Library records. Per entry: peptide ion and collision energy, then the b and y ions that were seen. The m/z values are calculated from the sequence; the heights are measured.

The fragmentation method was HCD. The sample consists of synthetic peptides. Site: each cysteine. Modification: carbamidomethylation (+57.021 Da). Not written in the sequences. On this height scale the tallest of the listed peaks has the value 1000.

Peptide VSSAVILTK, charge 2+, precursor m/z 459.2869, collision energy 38
147.113[479] y1
187.108[420] b2
248.160[915] y2
274.140[11] b3
287.202[10] y5^2
345.177[1000] b4
361.245[946] y3
474.329[635] y4
573.397[283] y5
644.434[215] y6
731.466[273] y7
818.498[363] y8

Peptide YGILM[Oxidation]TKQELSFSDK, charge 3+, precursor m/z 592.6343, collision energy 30
147.113[309] y1
221.092[623] b2
262.140[190] y2
334.176[334] b3
349.172[292] y3
447.260[32] b4
496.240[195] y4
540.773[36] b9^2
541.280[132] y9^2
583.272[541] y5
591.804[169] y10^2
665.321[559] y11^2
696.356[361] y6
714.366[43] b12^2
721.863[783] y12^2
778.405[363] y13^2
806.916[1000] y14^2
825.399[296] y7
953.457[294] y8
1081.552[104] y9
1182.600[133] y10

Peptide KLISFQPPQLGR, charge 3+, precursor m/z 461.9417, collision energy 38
175.119[154] y1
232.140[87] y2
242.186[43] b2
285.672[219] y5^2
334.198[273] y6^2
345.224[192] y3
355.270[115] b3
442.302[196] b4
473.283[206] y4
570.336[1000] y5
589.371[231] b5
667.389[744] y6
717.429[74] b6
942.516[4] y8

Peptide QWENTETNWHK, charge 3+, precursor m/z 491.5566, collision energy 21
147.113[73] y1
284.172[17] y2
292.651[13] y4^2
315.145[22] b2
343.174[163] y5^2
407.696[81] y6^2
458.220[268] y7^2
470.251[55] y3
515.241[677] y8^2
579.762[1000] y9^2
584.294[99] y4
659.278[58] b5
663.779[17] b10^2
672.802[126] y10^2
685.342[327] y5
814.384[77] y6
915.432[16] y7

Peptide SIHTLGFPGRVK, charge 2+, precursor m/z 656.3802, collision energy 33
147.113[55] y1
201.123[34] b2
246.181[20] y2
338.182[663] b3
402.282[16] y3
439.230[378] b4
459.304[35] y4
487.793[26] y9^2
533.793[44] b10^2
552.314[78] b5
556.322[855] y10^2
583.327[86] b11^2
609.336[84] b6
612.864[26] y11^2
703.425[183] y6
756.404[74] b7
760.446[1000] y7
873.531[683] y8
910.478[10] b9
974.578[855] y9
1111.637[117] y10

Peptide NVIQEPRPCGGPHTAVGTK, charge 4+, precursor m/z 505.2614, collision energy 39
147.113[807] y1
214.119[432] b2
248.160[300] y2
305.182[455] y3
404.250[342] y4
475.287[215] y5
478.914[347] y14^3
576.335[372] y6
591.290[105] y12^2
717.867[1000] y14^2
782.388[227] y15^2
846.418[302] y16^2
1181.573[68] y12

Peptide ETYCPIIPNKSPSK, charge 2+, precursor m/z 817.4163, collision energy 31
147.113[40] y1
231.098[90] b2
234.145[35] y2
331.198[159] y3
394.161[92] b3
418.230[112] y4
540.824[154] y10^2
546.325[34] y5
554.192[116] b4
620.840[206] y11^2
651.244[8] b5
660.367[21] y6
702.371[66] y12^2
752.895[27] y13^2
757.420[1000] y7
764.328[83] b6
870.504[195] y8
877.412[52] b7
983.588[53] y9
1080.641[823] y10
1240.672[97] y11
1303.635[14] b11
1403.735[14] y12

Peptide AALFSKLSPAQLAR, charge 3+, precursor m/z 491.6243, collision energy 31
143.081[435] b2
175.119[185] y1
180.124[18] y3^2
246.156[153] y2
256.166[256] b3
328.198[356] y6^2
359.240[323] y3
371.714[33] y7^2
403.234[32] b4
428.256[8] y8^2
458.269[157] b9^2
487.299[498] y4
490.266[15] b5
492.303[359] y9^2
535.819[537] y10^2
558.336[314] y5
609.354[833] y11^2
618.361[22] b6
655.389[1000] y6
665.896[489] y12^2
701.414[120] y13^2
731.445[70] b7
742.421[923] y7
818.477[85] b8
855.505[659] y8
983.600[52] y9
986.567[26] b10
1070.632[84] y10
1114.625[9] b11

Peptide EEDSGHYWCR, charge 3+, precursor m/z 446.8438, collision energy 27
259.092[17] b2
335.150[148] y2
411.179[319] y5^2
439.690[399] y6^2
483.206[598] y7^2
521.229[325] y3
540.719[1000] y8^2
605.241[31] y9^2
684.292[511] y4
821.351[27] y5

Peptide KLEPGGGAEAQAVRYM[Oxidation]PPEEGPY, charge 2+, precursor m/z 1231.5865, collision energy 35
242.186[70] b2
279.134[256] y2
336.155[103] y3
371.229[419] b3
465.198[24] y4
525.303[29] b5
582.325[31] b6
639.346[31] b7
691.293[124] y6
710.383[36] b8
788.346[1000] y7
837.917[32] b16^2
839.426[47] b9
910.463[37] b10
999.491[43] b19^2
1038.521[30] b11
1046.476[105] y20^2
1064.012[44] b20^2
1092.523[52] b21^2
1109.559[29] b12
1208.627[26] b13
1254.546[32] y10
1364.728[29] b14

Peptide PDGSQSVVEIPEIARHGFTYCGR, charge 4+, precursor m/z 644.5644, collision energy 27
175.119[19] y1
213.087[17] b2
485.199[29] b5
521.921[403] y13^3
559.616[34] y14^3
572.231[43] b6
602.630[9] y15^3
612.788[26] y10^2
656.282[11] y5
669.330[65] y11^2
671.299[100] b7
733.852[55] y12^2
770.368[77] b8
782.378[1000] y13^2
838.920[70] y14^2
899.411[207] b9
903.441[122] y15^2
952.975[65] y16^2
1012.495[38] b10

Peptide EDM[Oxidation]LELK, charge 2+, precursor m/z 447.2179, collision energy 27
147.113[646] y1
245.077[55] b2
260.197[1000] y2
325.183[143] y5^2
382.697[81] y6^2
389.239[606] y3
392.112[58] b3
502.324[672] y4
505.196[43] b4
634.239[12] b5
649.359[242] y5
764.386[142] y6

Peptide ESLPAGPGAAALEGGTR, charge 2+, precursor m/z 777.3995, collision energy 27
175.119[14] y1
217.082[32] b2
276.167[3] y2
330.166[20] b3
333.188[6] y3
390.210[43] y4
427.219[7] b4
498.256[18] b5
500.265[43] y11^2
519.252[28] y5
528.775[67] y12^2
555.277[30] b6
564.294[10] y13^2
612.820[1000] y14^2
632.336[30] y6
652.330[4] b7
669.362[106] y15^2
703.373[54] y7
709.352[3] b8
774.410[73] y8
780.389[9] b9
845.448[22] y9
902.469[17] y10
999.522[161] y11
1056.543[126] y12
1127.580[48] y13
1164.589[4] b13
1224.633[125] y14